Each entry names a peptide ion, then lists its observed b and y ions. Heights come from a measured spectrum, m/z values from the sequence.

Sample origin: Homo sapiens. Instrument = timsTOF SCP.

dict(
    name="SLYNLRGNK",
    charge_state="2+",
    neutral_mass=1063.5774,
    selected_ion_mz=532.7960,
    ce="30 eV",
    mass=[261.156, 364.187, 474.278, 478.230, 587.362, 591.314, 701.405, 747.415, 804.436, 864.469, 918.479],
    intensity=[951, 364, 539, 518, 650, 665, 713, 329, 497, 1000, 692],
    label=["y2", "b3", "y4", "b4", "y5", "b5", "y6", "b6", "b7", "y7", "b8"]
)

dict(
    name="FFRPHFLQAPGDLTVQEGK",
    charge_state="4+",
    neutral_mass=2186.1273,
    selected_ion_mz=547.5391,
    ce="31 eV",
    mass=[333.177, 343.182, 416.716, 445.235, 451.245, 461.235, 473.258, 473.746, 522.272, 537.288, 557.791, 560.304, 572.806, 649.843, 661.352, 685.357, 707.357, 751.896, 763.899, 774.436, 814.423, 832.425, 889.463, 945.509, 946.484, 1073.568, 1144.605],
    intensity=[394, 624, 683, 387, 376, 369, 394, 555, 219, 493, 226, 420, 1000, 478, 449, 369, 380, 347, 427, 354, 190, 259, 281, 161, 314, 208, 226],
    label=["y3", "b5++", "b6++", "y8++", "b3", "y4", "b7++", "y9++", "y10++", "b8++", "y11++", "y5", "b9++", "b11++", "y6", "b5", "b12++", "y14++", "b13++", "y7", "b14++", "b6", "y8", "b7", "y9", "b8", "b9"]
)

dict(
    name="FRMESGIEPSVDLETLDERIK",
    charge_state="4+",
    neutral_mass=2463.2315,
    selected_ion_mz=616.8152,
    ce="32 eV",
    mass=[545.341, 660.367, 708.313, 757.907, 773.452],
    intensity=[1000, 375, 510, 531, 292],
    label=["y4", "y5", "b6", "y13++", "y6"]
)

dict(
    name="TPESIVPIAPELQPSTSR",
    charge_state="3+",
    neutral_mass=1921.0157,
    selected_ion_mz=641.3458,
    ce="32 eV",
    mass=[459.238, 507.764, 547.283, 627.335, 862.465, 908.509, 917.469, 1014.521],
    intensity=[567, 960, 370, 606, 677, 299, 646, 1000],
    label=["y8++", "y9++", "y5", "b6", "y16++", "b9", "y8", "y9"]
)

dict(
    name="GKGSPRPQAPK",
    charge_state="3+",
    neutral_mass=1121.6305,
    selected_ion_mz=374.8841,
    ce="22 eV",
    mass=[292.169, 315.203, 330.177, 397.238, 404.725, 440.243, 440.754, 469.264, 488.770, 793.468, 808.442, 937.521],
    intensity=[648, 553, 522, 478, 918, 698, 912, 686, 1000, 698, 251, 145],
    label=["b6++", "y3", "b4", "y7++", "b8++", "b9++", "y8++", "y9++", "b10++", "y7", "b8", "y9"]
)

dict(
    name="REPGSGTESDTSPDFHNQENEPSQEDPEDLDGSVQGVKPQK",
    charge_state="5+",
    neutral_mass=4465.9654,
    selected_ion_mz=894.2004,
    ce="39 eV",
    mass=[286.151, 383.204, 392.737, 407.688, 440.225, 500.319, 527.257, 559.241, 571.812, 584.279, 602.757, 628.354, 656.409, 685.326, 784.468, 798.915, 814.369, 856.429, 883.536, 907.882, 920.950, 970.568, 984.979, 1016.428, 1027.589, 1028.495, 1036.433, 1077.021, 1093.454, 1117.476, 1157.976, 1198.564, 1314.047],
    intensity=[898, 766, 516, 812, 898, 719, 586, 789, 594, 672, 1000, 773, 539, 672, 641, 719, 789, 680, 492, 617, 523, 438, 711, 195, 266, 852, 633, 141, 711, 469, 484, 477, 594],
    label=["b2", "b3", "y7++", "b8++", "b4", "y4", "b5", "b11++", "y11++", "b6", "b12++", "y12++", "y6", "b7", "y7", "y15++", "b8", "y16++", "y8", "b17++", "y17++", "y9", "y18++", "b10", "y10", "y19++", "b19++", "y20++", "b20++", "b11", "b21++", "y22++", "b24++"]
)

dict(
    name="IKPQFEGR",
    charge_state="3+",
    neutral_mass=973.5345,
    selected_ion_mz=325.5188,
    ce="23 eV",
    mass=[232.140, 361.183, 367.185, 431.233, 508.251, 636.310, 733.363],
    intensity=[770, 698, 655, 245, 806, 568, 1000],
    label=["y2", "y3", "y6++", "y7++", "y4", "y5", "y6"]
)

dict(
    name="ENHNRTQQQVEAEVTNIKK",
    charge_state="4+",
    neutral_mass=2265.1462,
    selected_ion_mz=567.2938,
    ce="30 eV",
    mass=[275.208, 351.729, 381.152, 388.292, 502.335, 504.734, 568.763, 603.382, 618.297, 651.296, 682.819, 702.451, 718.337, 782.859, 831.493, 880.402, 902.531, 1008.461],
    intensity=[938, 332, 265, 288, 212, 615, 1000, 766, 588, 226, 717, 323, 580, 615, 420, 407, 544, 274],
    label=["y2", "y6++", "b3", "y3", "y4", "b8++", "b9++", "y5", "b10++", "b5", "b11++", "y6", "b12++", "b13++", "y7", "b7", "y8", "b8"]
)

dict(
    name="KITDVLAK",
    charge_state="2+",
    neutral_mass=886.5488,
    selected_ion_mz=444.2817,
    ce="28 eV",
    mass=[218.150, 242.186, 331.234, 430.302, 458.261, 545.329, 557.329, 646.377, 670.413, 741.451, 759.461],
    intensity=[960, 901, 311, 675, 623, 430, 490, 1000, 682, 808, 755],
    label=["y2", "b2", "y3", "y4", "b4", "y5", "b5", "y6", "b6", "b7", "y7"]
)